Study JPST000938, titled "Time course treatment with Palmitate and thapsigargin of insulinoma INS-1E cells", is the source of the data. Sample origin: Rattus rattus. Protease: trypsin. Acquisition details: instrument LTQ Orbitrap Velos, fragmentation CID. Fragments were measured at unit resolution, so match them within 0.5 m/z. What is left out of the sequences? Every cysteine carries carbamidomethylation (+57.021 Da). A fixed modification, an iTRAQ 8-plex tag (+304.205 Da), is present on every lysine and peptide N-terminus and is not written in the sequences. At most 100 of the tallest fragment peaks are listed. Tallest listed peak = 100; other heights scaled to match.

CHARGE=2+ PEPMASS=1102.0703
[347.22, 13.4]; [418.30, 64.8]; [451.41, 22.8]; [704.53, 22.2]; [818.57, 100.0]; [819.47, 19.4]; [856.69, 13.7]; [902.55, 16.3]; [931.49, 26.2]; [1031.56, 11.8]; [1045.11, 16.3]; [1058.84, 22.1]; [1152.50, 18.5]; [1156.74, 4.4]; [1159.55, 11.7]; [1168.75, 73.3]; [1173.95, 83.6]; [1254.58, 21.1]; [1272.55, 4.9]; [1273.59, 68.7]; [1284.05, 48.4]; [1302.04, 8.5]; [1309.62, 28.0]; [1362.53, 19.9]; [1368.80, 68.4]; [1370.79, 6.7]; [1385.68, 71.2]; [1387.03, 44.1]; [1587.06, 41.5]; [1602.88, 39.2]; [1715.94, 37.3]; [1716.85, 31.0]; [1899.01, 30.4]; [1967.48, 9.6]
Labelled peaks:
902.55,y6
1159.55,y8
1272.55,y9
1385.68,y10
418.30,b1
818.57,b5
931.49,b6
1173.95,b8
1302.04,b9
1254.58,y9-H2O
1156.74,b8-NH3
819.47,b5 13C
ID: LALTDILEQEQCFYR
Certainty: good, 90%
Next best: nothing close
PTMs: only the fixed ones
Monoisotopic mass: 2202.1298 Da
Intensity explained: 39%
Neutral mass: 2202.126 Da
Order not shown by the fragments: A2-D5, E10-R15